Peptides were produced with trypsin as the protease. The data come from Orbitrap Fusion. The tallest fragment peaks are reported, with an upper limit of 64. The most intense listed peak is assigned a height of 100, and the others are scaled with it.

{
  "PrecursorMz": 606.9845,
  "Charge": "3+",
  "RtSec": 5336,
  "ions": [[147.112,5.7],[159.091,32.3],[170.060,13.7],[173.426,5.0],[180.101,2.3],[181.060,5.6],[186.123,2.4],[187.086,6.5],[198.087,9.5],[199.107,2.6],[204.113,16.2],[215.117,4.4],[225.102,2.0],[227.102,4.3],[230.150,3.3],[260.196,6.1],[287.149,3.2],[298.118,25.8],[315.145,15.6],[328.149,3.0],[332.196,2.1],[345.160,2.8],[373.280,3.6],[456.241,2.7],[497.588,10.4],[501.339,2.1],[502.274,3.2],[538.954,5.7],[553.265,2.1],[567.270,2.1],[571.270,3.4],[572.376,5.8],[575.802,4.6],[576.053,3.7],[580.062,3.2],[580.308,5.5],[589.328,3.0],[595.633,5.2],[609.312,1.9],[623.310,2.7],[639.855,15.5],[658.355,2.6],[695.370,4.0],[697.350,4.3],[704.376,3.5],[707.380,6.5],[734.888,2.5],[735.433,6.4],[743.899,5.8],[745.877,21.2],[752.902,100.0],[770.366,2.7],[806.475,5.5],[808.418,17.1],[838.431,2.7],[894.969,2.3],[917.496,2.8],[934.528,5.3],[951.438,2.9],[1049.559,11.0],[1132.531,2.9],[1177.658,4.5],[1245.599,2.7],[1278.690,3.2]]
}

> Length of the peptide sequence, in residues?
Its length is 15 residues.

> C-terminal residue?
Lysine, K.

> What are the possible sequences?
- WQPETKDQAYAQLLK (almost certain)

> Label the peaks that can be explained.
147.11: y1
159.09: imm W
199.11: internal PE-28
227.10: internal PE
230.15: internal TK
260.20: y2
287.15: a2
298.12: b2-17
315.15: b2
328.15: internal PET
373.28: y3
456.24: internal PETK
501.34: y4
502.27: y13^3+
571.27: internal PETKD
572.38: y5
589.33: y10^2+
639.86: y11^2+
695.37: y12-18^2+
704.38: y12^2+
735.43: y6
743.90: y13-18^2+
752.90: y13^2+
806.48: y7
808.42: y14-17^2+
934.53: y8
1049.56: y9
1177.66: y10